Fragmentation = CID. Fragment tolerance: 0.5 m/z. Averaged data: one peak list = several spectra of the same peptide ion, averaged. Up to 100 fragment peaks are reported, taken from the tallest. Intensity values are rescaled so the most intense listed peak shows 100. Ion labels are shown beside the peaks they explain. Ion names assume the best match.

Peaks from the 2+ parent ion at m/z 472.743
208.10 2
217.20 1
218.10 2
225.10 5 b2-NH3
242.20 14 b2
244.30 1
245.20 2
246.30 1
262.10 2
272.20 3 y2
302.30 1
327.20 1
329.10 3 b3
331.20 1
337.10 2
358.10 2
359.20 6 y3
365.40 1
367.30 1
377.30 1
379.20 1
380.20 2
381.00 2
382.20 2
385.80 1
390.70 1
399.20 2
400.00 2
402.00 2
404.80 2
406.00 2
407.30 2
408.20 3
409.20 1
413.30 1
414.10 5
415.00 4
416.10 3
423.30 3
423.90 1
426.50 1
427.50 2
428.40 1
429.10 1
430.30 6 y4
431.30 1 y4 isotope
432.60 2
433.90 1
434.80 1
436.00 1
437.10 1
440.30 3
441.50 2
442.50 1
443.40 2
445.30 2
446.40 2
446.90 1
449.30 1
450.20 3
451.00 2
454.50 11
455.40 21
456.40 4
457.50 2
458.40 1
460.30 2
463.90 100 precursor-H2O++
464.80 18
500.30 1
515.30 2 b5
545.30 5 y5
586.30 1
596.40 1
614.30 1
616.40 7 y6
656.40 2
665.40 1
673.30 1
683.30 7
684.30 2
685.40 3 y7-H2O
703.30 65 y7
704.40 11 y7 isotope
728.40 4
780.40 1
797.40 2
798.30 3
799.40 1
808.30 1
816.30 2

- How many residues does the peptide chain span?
  Length: 9 residues.

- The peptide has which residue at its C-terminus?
  R (arginine).

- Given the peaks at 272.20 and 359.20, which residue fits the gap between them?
  The observed gap, 87.00, agrees with the residue mass of serine (S), 87.03.

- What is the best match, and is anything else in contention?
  {"LQSADASPR": 0.99}

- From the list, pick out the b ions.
  b2, b3 and b5.

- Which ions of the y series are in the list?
  y2, y3, y4, y5, y6 and y7.